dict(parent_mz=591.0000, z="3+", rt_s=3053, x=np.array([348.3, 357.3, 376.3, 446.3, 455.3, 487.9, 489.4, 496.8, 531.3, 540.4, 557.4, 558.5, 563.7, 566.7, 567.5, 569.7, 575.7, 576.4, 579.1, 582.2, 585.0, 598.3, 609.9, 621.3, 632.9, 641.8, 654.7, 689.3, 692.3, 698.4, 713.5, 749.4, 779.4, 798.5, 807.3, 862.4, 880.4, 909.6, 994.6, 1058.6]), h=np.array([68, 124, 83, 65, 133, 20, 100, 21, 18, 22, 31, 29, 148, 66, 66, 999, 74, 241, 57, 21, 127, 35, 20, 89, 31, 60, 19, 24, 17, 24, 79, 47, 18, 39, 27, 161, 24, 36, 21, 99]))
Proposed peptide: [+229.1629]-EM[+15.9949]DQLPVHSIK[+229.1629] - secure
Mods: a TMT 6/10/11-plex tag on the N-terminus, oxidation on M2 and a TMT 6/10/11-plex tag on K11
Chemical formula: C72[13C]8H133N17[15N]2O23S
Theoretical neutral mass: 1769.9752 Da
Precursor error: +1.7 ppm
Bonds covered: 7 of 10
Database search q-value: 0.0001
Precursor neutral mass: 1769.978 Da
Order taken from the database: E1-D3, P6-V7
Ion assignments:
- 576.4: y(3)
- 862.4: b(5)
- 455.3: y(6) 2+
- 585.0: prec-H2O 3+
- 357.3: y(4) 2+
- 489.4: y(2)
- 1058.6: b(7)
- 621.3: b(3)
- 376.3: y(1)
- 713.5: y(4)
- 446.3: y(6)-H2O 2+
- 641.8: b(9) 2+
- 749.4: b(4)
- 909.6: y(6)
- 598.3: b(8) 2+

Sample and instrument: The sample under study is from Homo sapiens. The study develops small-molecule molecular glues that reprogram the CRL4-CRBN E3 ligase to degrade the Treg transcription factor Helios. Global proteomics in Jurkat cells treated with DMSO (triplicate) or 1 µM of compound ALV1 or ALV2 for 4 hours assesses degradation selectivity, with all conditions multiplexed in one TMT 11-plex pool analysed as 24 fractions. Sample conditions: run type: fraction series; strain: Jurkat; material: cells; health: T-cell acute lymphoblastic leukemia cell line; time: 4 hours; tmt channels: vehicle (DMSO) x3, ALV1 1 µM, ALV2 1 µM; fraction: 10. The digesting enzyme was trypsin. The fragmentation method was CID, and the measurements were made on Orbitrap Fusion Lumos. MS2 resolution: low (0.5 m/z tolerance).